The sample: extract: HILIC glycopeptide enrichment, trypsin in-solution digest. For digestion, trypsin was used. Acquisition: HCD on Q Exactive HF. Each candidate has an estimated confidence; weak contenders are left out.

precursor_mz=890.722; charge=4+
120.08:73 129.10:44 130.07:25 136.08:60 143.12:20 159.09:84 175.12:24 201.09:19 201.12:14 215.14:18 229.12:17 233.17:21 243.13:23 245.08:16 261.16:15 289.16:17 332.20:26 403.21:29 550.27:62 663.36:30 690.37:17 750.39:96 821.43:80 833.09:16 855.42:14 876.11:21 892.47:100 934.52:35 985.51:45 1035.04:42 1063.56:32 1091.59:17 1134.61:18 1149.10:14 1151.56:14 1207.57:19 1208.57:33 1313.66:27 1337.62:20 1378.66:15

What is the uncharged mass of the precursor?
Multiplying (m/z − 1.00728) by 4 gives a neutral mass of 3558.859 Da.

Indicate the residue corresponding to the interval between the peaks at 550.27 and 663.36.
It works out to 113.09, which fits leucine or isoleucine (L/I) (residue mass 113.08).

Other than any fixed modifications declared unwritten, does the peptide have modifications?
Modifications to report: none.

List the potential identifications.
1. FIALKPKPQGDDISSADWVLDEAELASLFNNR (confidence 0.99)

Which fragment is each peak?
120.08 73 imm. F
129.10 44 n/a
130.07 25 n/a
136.08 60 n/a
143.12 20 n/a
159.09 84 imm. W
175.12 24 y1
201.09 19 int(EA)
201.12 14 int(IS)
215.14 18 int(EL-CO)
229.12 17 int(DI)
233.17 21 a2
243.13 23 int(EL)
245.08 16 int(DE)
261.16 15 b2
289.16 17 y2
332.20 26 b3
403.21 29 y3
550.27 62 y4
663.36 30 y5
690.37 17 b19 3+
750.39 96 y6
821.43 80 y7
833.09 16 b23 3+
855.42 14 n/a
876.11 21 b24 3+
892.47 100 b17 2+
934.52 35 y8
985.51 45 b18 2+
1035.04 42 b19 2+
1063.56 32 y9
1091.59 17 b20 2+
1134.61 18 n/a
1149.10 14 b21 2+
1151.56 14 n/a
1207.57 19 n/a
1208.57 33 n/a
1313.66 27 b24 2+
1337.62 20 n/a
1378.66 15 y12

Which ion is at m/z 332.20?
The signal at m/z 332.20 is annotated b3: the first 3 residues (FIA), charge 1+.

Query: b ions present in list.
b2, b3, b17, b18, b19, b20, b21, b23 and b24.